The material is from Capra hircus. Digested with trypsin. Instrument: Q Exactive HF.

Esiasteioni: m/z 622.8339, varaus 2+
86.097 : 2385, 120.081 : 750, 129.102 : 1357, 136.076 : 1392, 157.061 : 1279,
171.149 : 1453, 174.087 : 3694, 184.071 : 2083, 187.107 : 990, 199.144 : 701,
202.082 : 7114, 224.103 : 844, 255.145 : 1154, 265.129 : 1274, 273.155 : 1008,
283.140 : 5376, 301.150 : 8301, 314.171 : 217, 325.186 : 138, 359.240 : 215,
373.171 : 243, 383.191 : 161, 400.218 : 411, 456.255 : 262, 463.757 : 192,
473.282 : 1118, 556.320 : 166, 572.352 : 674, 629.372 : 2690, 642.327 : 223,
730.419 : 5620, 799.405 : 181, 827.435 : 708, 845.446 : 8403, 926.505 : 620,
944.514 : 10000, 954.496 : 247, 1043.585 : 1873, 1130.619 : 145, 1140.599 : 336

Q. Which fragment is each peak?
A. y_3 at 359.240, y_4 at 473.282, y_5 at 572.352, y_6 at 629.372, y_7 at 730.419, y_8 at 845.446, y_9 at 944.514, y_10 at 1043.585, y_11 at 1130.619, b_2 at 202.082, b_3 at 301.150, b_4 at 400.218, y_4-NH3 at 456.255, y_8-H2O at 827.435, y_9-H2O at 926.505, y_9-H2O²⁺ at 463.757, b_2-H2O at 184.071, b_3-H2O at 283.140, b_4-NH3 at 383.191, a_2 at 174.087, a_3 at 273.155, int VV-CO at 171.149, int SV at 187.107, int VV at 199.144, int VVD at 314.171, int VDTG at 373.171, immonium L/I at 86.097

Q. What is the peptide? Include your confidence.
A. NSVVDTGVNLAR
Posterior probability: 99%
Also possible: -

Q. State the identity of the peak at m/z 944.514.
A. The annotation at m/z 944.514 is y_9, which stands for the last 9 residues (VDTGVNLAR), charge 1+.